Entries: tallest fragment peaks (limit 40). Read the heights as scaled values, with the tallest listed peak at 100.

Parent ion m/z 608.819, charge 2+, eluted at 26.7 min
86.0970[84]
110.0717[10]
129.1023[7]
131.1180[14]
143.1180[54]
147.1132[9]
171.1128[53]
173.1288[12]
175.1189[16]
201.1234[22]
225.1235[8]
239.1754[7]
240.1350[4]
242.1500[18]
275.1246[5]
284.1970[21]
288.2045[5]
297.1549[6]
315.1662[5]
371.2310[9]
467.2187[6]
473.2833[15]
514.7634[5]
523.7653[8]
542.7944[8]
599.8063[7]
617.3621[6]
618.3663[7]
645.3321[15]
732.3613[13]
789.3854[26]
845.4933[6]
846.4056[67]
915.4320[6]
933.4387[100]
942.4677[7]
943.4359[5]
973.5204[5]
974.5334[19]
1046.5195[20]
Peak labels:
imm(L/I): 86.0970
a2: 143.1180
b2: 171.1128
int LS-CO: 173.1288
y1: 175.1189
int LS: 201.1234
b3: 284.1970
y2: 288.2045
int LSGG: 315.1662
b4: 371.2310
y10(2+): 467.2187
y4: 473.2833
y11-H2O(2+): 514.7634
y11(2+): 523.7653
precursor-H2O(2+): 599.8063
y6: 645.3321
y7: 732.3613
y8: 789.3854
y9: 846.4056
y10-H2O: 915.4320
y10: 933.4387
y11: 1046.5195
ID: GILSGGSGDNAIR (confidence 99%)
Modified residues: none
Matched intensity: 79%
Cleavages seen: 9 of 12
Protein's organism: Psylliodes chrysocephalus
Order taken from the database: G1-I2, G8-D9, N10-A11

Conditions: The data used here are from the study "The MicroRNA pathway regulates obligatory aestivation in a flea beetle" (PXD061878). Biological source: Psylliodes chrysocephalus. The sample: material: whole body, adult females (pool of 4). Proteolysis: trypsin. Setup: Q Exactive, HCD.